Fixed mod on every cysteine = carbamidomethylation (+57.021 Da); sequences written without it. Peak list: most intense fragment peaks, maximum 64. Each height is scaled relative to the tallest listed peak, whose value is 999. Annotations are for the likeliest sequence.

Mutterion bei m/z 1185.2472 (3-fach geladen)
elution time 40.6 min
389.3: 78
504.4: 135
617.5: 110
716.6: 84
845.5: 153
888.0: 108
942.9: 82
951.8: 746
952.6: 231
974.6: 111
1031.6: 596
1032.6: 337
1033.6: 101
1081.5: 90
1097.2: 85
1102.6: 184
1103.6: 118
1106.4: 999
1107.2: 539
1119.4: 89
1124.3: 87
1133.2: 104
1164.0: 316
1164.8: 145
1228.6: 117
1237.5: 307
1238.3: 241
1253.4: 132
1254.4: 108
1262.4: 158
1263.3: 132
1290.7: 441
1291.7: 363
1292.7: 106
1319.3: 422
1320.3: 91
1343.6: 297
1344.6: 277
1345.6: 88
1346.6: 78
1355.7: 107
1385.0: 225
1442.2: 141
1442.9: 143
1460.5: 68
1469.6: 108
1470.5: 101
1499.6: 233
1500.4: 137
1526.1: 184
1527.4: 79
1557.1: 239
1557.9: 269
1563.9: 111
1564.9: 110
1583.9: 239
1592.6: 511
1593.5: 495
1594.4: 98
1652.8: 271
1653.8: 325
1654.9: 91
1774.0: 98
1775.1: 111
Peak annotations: 389.3 = y3; 504.4 = y4; 617.5 = y5; 716.6 = y6; 845.5 = y7; 888.0 = y17^2+; 951.8 = y18^2+; 974.6 = y8; 1031.6 = y9; 1032.6 = y9 M+1; 1081.5 = b10; 1097.2 = y21-18^2+; 1102.6 = y10; 1103.6 = y10 M+1; 1106.4 = y21^2+; 1164.0 = y22^2+; 1237.5 = y23^2+; 1253.4 = b24-18^2+; 1262.4 = b24^2+; 1290.7 = y12; 1291.7 = y12 M+1; 1343.6 = b12; 1344.6 = b12 M+1; 1442.2 = y26^2+; 1460.5 = b28-18^2+; 1469.6 = b28^2+; 1499.6 = y27^2+; 1526.1 = b29^2+; 1557.1 = y28^2+; 1563.9 = y15; 1564.9 = y15 M+1; 1592.6 = y29^2+; 1652.8 = b15; 1653.8 = b15 M+1; 1774.0 = y17; 1775.1 = y17 M+1
Leading candidate: AEGIADDDMYFDPLVKPISSVTSAGEEVLDTIR [99%]
Modifications: none
Precursor mass error: +0.5 ppm
Matched intensity: 65%
Bonds covered: 19 of 32
Neutral mass: 3552.720 Da
Order not shown by the fragments: A1-I4, D8-Y10, P13-V15, P17-I18, S19-V21, T22-S23, T31-R33

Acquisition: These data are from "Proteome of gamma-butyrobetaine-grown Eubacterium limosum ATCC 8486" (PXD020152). The sample comes from Eubacterium limosum. Experimental condition: strain: ATCC 8486; genome: CP019962.1; material: cells; treatment: gamma-butyrobetaine as growth substrate; dose: 50 mM; medium: defined anaerobic low salt medium. Peptides were produced with trypsin as the protease. Instrument = Orbitrap Fusion. Fragments were measured at unit resolution, so match them within 0.5 m/z.